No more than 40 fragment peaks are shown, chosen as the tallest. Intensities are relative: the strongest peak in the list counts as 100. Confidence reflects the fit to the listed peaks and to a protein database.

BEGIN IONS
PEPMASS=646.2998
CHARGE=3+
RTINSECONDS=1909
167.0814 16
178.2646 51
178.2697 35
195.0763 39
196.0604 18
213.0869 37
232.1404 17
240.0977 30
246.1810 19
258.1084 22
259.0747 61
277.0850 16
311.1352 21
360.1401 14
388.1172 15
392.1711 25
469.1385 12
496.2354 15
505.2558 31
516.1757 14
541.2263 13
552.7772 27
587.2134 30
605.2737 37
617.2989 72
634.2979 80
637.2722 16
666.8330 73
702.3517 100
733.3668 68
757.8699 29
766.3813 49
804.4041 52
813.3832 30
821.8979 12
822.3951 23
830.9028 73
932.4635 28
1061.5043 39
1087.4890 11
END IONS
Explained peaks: 213.0869 -> b2-CH4SO | 240.0977 -> int(EQ-H2O) | 246.1810 -> y2 | 258.1084 -> int(EQ) | 259.0747 -> b2-H2O | 277.0850 -> b2 | 388.1172 -> b3-H2O | 496.2354 -> y8^2 | 516.1757 -> b4-H2O | 541.2263 -> b5-CH4SO | 552.7772 -> y9^2 | 587.2134 -> b5-H2O | 617.2989 -> y10^2 | 666.8330 -> y11^2 | 702.3517 -> y12^2 | 757.8699 -> y13-NH3^2 | 766.3813 -> y13^2 | 821.8979 -> y14-H2O^2 | 822.3951 -> y14-NH3^2 | 830.9028 -> y14^2
Best match: EM[+15.9949]EQAVELC[+57.0215]GRENEVK 90%
PTMs: oxidation on M2 and carbamidomethylation on C9 | Formula: C77H129N23O31S2 | Monoisotopic mass: 1935.8666 Da | Error: +5.6 ppm | Matched intensity: 53% | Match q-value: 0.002 | From protein: Inhibitor of nuclear factor kappa-B kinase subunit beta (IKBKB, O14920) | Protein positions: 516-531 | Taxon: Homo sapiens | Residues the ladder does not order: E1-M2, C9-E14, V15-K16

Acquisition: The biological source of the sample is Homo sapiens. Sample conditions: material: recombinant IKKbeta with IkBalpha peptide. Protein cleavage by trypsin. Instrument: Orbitrap Fusion Lumos.